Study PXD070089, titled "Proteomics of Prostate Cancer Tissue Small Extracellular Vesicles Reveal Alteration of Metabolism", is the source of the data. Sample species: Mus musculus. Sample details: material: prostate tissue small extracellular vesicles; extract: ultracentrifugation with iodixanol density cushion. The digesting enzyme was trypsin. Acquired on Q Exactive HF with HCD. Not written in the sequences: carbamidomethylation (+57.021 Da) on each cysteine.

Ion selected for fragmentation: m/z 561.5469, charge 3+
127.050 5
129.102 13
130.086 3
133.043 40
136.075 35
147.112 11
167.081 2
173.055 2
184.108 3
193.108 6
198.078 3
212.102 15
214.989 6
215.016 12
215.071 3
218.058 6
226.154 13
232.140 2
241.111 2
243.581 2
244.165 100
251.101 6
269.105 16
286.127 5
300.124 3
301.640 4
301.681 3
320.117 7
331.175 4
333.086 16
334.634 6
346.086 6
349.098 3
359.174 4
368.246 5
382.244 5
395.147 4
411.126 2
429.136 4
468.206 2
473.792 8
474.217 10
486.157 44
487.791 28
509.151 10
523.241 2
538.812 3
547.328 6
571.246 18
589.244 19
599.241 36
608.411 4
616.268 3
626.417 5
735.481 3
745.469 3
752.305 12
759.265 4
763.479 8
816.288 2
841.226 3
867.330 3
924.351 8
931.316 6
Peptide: HMCGLCGDYN(deam)DDPK
Estimated confidence: 99%
Modifications: deamidation on N10 | Formula: C67H99N19O26S3 | Theoretical neutral mass: 1681.6171 Da | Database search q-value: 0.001 | Organism: Mus musculus | Residues whose order the peaks leave open: H1-M2
Peak annotations: [(129.102, "y1-H2O"), (130.086, "y1-NH3"), (133.043, "C(cam) immonium"), (136.075, "Y immonium"), (147.112, "y1"), (173.055, "internal GD"), (215.071, "b3^2"), (218.058, "internal CG"), (226.154, "y2-H2O"), (241.111, "a2"), (243.581, "b4^2"), (244.165, "y2"), (269.105, "b2"), (300.124, "b5^2"), (333.086, "internal CGD"), (346.086, "internal N(deam)DD"), (349.098, "internal MCG"), (411.126, "b3-H2O"), (429.136, "b3"), (474.217, "y4"), (486.157, "b4"), (509.151, "internal DYN(deam)D"), (571.246, "a5"), (589.244, "y5"), (599.241, "b5"), (752.305, "y6"), (759.265, "b6"), (816.288, "b7"), (867.330, "y7"), (924.351, "y8"), (931.316, "b8")]